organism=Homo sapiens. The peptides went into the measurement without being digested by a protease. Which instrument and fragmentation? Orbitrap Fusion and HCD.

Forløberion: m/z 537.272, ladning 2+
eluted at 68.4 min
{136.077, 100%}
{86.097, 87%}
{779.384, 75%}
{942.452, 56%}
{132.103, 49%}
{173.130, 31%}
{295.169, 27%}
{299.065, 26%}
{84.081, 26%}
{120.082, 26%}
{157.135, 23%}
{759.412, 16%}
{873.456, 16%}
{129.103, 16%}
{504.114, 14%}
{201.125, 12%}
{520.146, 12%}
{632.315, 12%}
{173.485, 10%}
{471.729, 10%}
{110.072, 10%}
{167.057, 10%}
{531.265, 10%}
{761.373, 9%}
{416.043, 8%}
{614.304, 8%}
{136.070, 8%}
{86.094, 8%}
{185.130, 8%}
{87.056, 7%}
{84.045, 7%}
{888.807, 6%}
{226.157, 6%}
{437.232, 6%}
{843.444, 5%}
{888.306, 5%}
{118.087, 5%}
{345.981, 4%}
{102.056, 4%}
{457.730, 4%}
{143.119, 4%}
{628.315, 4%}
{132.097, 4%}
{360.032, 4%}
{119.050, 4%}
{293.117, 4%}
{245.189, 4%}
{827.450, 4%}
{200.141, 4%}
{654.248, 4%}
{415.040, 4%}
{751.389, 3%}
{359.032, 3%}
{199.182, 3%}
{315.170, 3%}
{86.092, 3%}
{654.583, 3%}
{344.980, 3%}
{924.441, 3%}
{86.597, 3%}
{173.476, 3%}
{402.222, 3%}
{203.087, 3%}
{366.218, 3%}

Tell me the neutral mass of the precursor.
1072.529 Da, obtained as 2 × (m/z − 1.00728).

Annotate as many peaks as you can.
y1 +L at 132.10, y2 +Y at 295.17, b2 +KA at 200.14, b4 +MA at 402.22, b5 +E at 531.27, b6 +T at 632.32, b7 +F at 779.38, b8 +Y at 942.45, b8(2+) at 471.73, b6-H2O at 614.30, b7-H2O at 761.37, b8-H2O at 924.44, a7 at 751.39, int AM at 203.09, E-H2O immonium at 84.05, K-NH3 immonium at 84.08, L/I immonium at 86.10, E immonium at 102.06, F immonium at 120.08, Y immonium at 136.08

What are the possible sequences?
KAMAETFYL
Chance of being right: 99%
Lower-ranked matches: none found

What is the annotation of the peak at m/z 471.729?
The peak at m/z 471.729 is the ion b8(2+), which here means the first 8 residues (KAMAETFY), charge 2+.

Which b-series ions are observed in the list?
b2, b4, b5, b6, b7 and b8.

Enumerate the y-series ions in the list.
y1 and y2.

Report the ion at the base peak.
mz=136.077; ion=Y immonium; description=the immonium ion of tyrosine